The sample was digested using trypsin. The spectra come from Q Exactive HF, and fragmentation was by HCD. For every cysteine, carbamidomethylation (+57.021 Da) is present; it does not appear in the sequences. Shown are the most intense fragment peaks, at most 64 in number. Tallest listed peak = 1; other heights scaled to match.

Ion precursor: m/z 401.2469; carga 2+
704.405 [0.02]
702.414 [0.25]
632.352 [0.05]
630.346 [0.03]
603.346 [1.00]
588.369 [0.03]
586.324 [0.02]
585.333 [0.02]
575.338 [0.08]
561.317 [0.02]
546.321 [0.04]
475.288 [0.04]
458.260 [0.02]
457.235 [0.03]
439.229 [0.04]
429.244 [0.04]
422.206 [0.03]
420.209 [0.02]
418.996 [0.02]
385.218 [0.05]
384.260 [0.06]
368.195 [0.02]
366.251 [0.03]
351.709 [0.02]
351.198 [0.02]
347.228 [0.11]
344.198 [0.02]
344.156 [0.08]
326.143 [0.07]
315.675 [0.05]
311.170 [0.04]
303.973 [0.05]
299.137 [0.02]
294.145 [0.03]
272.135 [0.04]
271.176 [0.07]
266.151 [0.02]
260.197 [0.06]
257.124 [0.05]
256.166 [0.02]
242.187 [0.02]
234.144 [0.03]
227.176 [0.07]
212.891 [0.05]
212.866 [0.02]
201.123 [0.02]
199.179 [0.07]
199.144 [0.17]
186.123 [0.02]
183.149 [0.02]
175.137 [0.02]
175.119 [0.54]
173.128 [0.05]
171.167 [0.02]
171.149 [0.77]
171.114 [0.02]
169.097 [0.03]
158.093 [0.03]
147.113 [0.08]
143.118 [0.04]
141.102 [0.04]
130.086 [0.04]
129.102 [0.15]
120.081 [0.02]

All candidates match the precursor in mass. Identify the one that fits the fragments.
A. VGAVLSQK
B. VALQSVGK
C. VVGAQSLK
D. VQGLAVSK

Candidate C, VVGAQSLK.

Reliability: 99%
Annotated peaks: 147.113 -> y1, 260.197 -> y2, 347.228 -> y3, 475.288 -> y4, 546.321 -> y5, 603.346 -> y6, 702.414 -> y7, 351.709 -> y7^2, 199.144 -> b2, 256.166 -> b3, 129.102 -> y1-H2O, 130.086 -> y1-NH3, 242.187 -> y2-H2O, 458.260 -> y4-NH3, 585.333 -> y6-H2O, 586.324 -> y6-NH3, 171.149 -> a2, 173.128 -> int SL-CO, 201.123 -> int SL, 257.124 -> int GAQ, 344.156 -> int GAQS